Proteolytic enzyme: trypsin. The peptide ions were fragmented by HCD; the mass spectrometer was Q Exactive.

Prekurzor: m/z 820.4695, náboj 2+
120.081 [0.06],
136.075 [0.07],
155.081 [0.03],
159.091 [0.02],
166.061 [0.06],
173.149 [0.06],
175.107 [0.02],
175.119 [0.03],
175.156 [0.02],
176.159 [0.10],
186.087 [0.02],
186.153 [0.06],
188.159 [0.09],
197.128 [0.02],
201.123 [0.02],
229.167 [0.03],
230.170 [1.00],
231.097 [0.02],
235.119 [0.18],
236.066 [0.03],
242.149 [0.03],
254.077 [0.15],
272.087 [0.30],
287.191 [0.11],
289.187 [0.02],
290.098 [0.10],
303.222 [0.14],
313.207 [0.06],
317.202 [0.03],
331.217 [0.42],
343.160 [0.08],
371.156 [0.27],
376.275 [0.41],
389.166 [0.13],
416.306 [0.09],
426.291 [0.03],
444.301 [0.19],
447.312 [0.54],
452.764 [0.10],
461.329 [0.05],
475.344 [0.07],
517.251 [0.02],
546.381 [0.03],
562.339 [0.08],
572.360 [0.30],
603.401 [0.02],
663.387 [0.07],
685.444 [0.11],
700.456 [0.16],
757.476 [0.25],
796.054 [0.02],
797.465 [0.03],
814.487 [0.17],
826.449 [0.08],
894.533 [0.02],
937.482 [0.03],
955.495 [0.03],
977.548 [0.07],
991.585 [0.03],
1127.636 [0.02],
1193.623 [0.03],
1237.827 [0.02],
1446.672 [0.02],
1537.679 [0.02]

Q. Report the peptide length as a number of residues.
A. The peptide has 10 residues.

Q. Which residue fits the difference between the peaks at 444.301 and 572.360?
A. A gap of 128.059 fits glutamine (Q), residue mass 128.059.

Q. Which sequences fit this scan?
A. (+229.16)-TIQLEYTDAK(+229.16) [firm]

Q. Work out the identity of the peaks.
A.
136.075: immonium Y
230.170: whole tag
242.149: internal IQ
303.222: a1
331.217: b1
376.275: y1
416.306: a2
426.291: b2-H2O
444.301: b2
447.312: y2
562.339: y3
572.360: b3
663.387: y4
685.444: b4
797.465: b5-NH3
814.487: b5
826.449: y5
937.482: y6-H2O
955.495: y6
977.548: b6
1193.623: b8

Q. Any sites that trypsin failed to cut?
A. No missed cleavages.

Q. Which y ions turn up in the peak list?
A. y1, y2, y3, y4, y5 and y6.

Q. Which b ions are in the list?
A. b1, b2, b3, b4, b5, b6 and b8.